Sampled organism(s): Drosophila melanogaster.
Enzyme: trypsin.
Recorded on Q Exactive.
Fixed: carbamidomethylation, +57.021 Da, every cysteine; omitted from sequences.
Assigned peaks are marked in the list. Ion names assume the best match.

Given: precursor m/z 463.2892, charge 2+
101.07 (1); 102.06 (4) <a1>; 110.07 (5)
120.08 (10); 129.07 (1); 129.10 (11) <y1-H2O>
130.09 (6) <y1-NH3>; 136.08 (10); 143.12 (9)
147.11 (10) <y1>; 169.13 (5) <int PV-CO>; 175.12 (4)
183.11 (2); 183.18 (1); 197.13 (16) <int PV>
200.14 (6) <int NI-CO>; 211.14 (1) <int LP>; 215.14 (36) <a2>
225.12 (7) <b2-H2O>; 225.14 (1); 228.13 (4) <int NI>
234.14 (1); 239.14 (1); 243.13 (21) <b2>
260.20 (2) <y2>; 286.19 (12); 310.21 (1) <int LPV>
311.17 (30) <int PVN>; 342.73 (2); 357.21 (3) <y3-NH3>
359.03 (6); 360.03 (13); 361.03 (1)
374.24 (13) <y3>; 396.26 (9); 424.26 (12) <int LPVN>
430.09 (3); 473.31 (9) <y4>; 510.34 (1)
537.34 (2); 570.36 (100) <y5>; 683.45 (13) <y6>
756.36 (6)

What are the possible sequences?
ELLPVNIK
Confidence: 0.99

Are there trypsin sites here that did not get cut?
No.

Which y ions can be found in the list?
y1, y2, y3, y4, y5 and y6.